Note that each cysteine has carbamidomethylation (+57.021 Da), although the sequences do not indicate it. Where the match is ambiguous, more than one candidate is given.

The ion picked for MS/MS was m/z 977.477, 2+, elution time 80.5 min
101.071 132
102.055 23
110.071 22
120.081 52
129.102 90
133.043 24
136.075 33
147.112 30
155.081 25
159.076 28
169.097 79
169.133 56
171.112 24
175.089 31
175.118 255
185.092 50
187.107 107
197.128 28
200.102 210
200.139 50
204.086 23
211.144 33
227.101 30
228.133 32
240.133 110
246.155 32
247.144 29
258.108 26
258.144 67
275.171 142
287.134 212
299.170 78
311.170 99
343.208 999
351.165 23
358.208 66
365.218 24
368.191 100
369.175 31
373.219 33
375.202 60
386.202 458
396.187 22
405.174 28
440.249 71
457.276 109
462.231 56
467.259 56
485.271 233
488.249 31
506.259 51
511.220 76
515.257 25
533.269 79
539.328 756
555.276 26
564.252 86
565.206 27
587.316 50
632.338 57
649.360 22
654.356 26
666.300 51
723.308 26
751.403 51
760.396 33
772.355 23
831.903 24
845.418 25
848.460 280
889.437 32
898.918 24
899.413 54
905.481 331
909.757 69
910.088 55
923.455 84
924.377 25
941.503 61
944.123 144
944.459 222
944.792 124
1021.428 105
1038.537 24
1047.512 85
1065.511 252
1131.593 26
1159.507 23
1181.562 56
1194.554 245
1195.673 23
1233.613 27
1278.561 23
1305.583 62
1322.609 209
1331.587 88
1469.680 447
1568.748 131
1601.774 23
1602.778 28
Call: VSAQVFQECGPPDPVPAR [99%]
Modifications: only the fixed ones
Molecular formula: C85H132N24O27S
Protein's organism: Homo sapiens
Stretches of unproven order: V1-S2, P14-V15
Marked peaks: y1 at 175.118, y2 at 246.155, y3 at 343.208, y5 at 539.328, y6 at 654.356, y7 at 751.403, y8 at 848.460, y9 at 905.481, y10 at 1065.511, y11 at 1194.554, y12 at 1322.609, y13 at 1469.680, y14 at 1568.748, b2 at 187.107, b3 at 258.144, b4 at 386.202, b5 at 485.271, b6 at 632.338, b7 at 760.396, b8 at 889.437, y12-NH3 at 1305.583, b2-H2O at 169.097, b3-H2O at 240.133, b4-H2O at 368.191, b4-NH3 at 369.175, b5-H2O at 467.259, a4 at 358.208, a5 at 457.276, int(GP) at 155.081, int(SA) at 159.076, int(PV-CO) at 169.133, int(PV) at 197.128, int(AQ) at 200.102, int(QV-CO) at 200.139, int(QV) at 228.133, int(VF) at 247.144, int(QE) at 258.108, int(SAQ) at 287.134, int(AQV) at 299.170, int(PVPA) at 365.218, int(QVF) at 375.202, int(FQE) at 405.174, int(PPDPV) at 506.259, int(FQEC) at 565.206, imm Q at 101.071, imm E at 102.055, imm F at 120.081, imm C(cam) at 133.043

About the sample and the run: Species: Homo sapiens. Digestion of the proteins employed trypsin. How were the ions fragmented? By HCD.